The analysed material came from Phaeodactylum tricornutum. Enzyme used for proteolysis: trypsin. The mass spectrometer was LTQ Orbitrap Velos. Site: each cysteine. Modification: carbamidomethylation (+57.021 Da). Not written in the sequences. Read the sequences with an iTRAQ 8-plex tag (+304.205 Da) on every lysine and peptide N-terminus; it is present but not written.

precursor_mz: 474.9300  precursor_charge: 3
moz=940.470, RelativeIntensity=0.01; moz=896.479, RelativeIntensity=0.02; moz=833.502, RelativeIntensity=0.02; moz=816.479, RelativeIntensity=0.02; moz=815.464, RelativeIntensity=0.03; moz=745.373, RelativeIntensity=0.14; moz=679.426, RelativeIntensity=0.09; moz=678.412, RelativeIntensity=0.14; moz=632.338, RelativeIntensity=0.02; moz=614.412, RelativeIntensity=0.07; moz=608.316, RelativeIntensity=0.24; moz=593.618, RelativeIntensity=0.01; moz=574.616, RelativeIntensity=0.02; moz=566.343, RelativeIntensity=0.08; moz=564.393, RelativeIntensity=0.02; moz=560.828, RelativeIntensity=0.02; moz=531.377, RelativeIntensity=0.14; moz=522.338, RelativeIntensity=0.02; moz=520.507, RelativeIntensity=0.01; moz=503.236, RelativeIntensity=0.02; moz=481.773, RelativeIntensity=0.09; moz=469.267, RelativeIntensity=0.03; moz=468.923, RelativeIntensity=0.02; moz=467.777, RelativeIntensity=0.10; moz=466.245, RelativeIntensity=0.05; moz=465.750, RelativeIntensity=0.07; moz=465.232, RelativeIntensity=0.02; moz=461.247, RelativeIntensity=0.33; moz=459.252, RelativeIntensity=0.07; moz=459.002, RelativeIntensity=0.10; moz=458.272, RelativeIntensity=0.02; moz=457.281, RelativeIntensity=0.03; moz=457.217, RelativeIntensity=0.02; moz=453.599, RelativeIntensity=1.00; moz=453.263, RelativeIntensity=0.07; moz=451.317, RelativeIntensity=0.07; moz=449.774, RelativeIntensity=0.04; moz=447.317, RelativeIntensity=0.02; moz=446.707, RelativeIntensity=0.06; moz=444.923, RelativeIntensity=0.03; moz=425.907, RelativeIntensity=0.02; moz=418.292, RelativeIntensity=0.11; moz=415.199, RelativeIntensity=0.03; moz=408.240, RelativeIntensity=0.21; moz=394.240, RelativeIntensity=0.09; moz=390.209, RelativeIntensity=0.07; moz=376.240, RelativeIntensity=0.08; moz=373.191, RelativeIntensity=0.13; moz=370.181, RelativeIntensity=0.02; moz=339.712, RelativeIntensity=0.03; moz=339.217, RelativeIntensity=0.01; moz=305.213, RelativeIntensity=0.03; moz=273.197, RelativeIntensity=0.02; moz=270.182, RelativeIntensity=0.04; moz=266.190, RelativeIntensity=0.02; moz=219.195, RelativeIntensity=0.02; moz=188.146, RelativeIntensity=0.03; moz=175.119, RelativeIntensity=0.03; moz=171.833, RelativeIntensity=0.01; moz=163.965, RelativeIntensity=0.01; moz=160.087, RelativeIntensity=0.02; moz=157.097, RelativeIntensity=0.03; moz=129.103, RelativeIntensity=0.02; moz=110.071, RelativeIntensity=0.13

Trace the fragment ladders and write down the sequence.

The precursor, m/z 474.9300 with charge state 3+, has neutral mass 1421.768 Da.

The y series goes from the C-terminus, and its starting value is water plus a proton (19.018):
y1 175.119: +156.101 = R
y 390.209: +215.090 = a mass that would fit N + T, or Q + S
y 461.247: +71.038 = A
y 608.316: +147.069 = F
y 745.373: +137.057 = H
Step from the final y ion to the whole peptide (MH+): 677.40 = an unassigned stretch

b series from the N-terminal end, starting value H+ (1.007):
b1 418.292: +417.285 = L/I with the terminal +304.21
b2 531.377: +113.085 = L/I
b3 678.412: +147.035 = M(+15.99)
b4 815.464: +137.052 = H

From these steps alone: LLM[Oxidation]HFA[215.090 Da]R. Each L may be isoleucine.

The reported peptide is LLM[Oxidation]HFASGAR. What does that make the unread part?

215.090: SGA, 215.091 by calculation
Peptide mass: 1421.776 Da (calculated).

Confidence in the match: 99%
Peak identities: imm H (110.071), y1 (175.119), intact tag (305.213), y7++ (373.191), y4 (390.209), b4++ (408.240), b1 (418.292), y8++ (446.707), p-CH4SO+++ (453.599), y5 (461.247), p-H2O+++ (468.923), b5++ (481.773), b2 (531.377), y6 (608.316), b3-CH4SO (614.412), b3 (678.412), y7 (745.373), b4 (815.464)